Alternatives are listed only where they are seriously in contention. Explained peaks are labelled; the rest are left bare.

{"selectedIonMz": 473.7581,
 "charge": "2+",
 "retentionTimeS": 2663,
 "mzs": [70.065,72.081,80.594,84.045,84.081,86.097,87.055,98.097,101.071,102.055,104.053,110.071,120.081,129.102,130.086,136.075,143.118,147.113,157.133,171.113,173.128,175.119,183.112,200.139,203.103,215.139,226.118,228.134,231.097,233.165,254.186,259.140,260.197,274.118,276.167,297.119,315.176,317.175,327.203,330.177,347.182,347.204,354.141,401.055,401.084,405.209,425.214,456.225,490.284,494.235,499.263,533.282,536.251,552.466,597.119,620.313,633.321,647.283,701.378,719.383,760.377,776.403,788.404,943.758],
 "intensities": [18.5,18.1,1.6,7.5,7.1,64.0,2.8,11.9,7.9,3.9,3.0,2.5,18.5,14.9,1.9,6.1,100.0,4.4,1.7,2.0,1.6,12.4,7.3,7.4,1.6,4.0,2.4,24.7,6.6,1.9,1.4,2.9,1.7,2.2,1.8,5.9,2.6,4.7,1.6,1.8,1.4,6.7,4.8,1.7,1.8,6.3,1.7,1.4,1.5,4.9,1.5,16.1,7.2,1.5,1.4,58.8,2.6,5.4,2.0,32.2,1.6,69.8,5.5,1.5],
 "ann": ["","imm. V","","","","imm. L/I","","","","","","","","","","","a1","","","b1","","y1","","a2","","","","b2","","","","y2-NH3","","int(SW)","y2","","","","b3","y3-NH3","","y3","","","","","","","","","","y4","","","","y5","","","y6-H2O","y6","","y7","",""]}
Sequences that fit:
1) [Carbamidomethyl]-LGVSWATR [85%]
2) other [15%]
Modified residues: carbamidomethylation on the N-terminus | Intensity explained: 67%

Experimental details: Sampled organism(s): Schistosoma mansoni. Recorded for this sample: material: esophageal fragment of adult worm; time: adult, 45 days after mouse infection. Cleavage enzyme: trypsin. Which instrument? Q Exactive HF.